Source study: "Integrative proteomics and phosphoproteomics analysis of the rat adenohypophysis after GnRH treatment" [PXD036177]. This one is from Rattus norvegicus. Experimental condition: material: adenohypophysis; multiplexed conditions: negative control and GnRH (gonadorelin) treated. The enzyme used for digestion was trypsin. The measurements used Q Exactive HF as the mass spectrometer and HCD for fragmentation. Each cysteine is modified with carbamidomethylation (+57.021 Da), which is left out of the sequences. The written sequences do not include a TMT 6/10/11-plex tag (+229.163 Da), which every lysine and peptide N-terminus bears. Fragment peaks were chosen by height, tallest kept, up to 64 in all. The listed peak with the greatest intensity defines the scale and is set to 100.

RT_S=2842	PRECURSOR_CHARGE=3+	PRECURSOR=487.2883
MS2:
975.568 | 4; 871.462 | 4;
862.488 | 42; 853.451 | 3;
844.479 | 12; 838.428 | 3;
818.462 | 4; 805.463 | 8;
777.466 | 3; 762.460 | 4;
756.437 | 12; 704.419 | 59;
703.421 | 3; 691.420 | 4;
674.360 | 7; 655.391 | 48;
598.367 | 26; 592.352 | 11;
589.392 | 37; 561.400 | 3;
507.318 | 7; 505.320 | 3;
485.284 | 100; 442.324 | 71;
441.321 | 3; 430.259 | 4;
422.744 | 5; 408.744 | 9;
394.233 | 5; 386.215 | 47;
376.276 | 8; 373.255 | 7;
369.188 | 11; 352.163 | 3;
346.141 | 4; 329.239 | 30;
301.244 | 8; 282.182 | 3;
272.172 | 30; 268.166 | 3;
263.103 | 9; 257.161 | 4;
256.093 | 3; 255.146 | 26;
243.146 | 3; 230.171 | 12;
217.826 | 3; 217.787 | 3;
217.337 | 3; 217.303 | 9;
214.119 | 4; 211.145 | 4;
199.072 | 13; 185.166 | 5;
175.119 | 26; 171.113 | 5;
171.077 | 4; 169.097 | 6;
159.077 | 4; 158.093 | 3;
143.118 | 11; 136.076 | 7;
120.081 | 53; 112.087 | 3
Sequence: VLFDTGLVNPR
Assignment confidence: 99%
Modified residues: only the fixed ones; Molecular formula: C64[13C]4H111N16[15N]O18; Calculated monoisotopic mass: 1458.8398 Da; Error: +2.3 ppm; Matched intensity: 81%; Bond coverage: 10 of 10; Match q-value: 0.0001; Measured neutral mass: 1458.843 Da
Peaks accounted for: 175.119 -> y1 | 272.172 -> y2 | 386.215 -> y3 | 485.284 -> y4 | 243.146 -> y4(2+) | 598.367 -> y5 | 655.391 -> y6 | 756.437 -> y7 | 871.462 -> y8 | 329.239 -> b1 | 442.324 -> b2 | 589.392 -> b3 | 704.419 -> b4 | 805.463 -> b5 | 862.488 -> b6 | 975.568 -> b7 | 158.093 -> y1-NH3 | 255.146 -> y2-NH3 | 369.188 -> y3-NH3 | 853.451 -> y8-H2O | 844.479 -> b6-H2O | 301.244 -> a1 | 561.400 -> a3 | 143.118 -> GL-CO internal | 159.077 -> TG internal | 171.113 -> GL internal | 214.119 -> VN internal | 263.103 -> FD internal | 112.087 -> imm. R-NH3 | 120.081 -> imm. F | 230.171 -> intact tag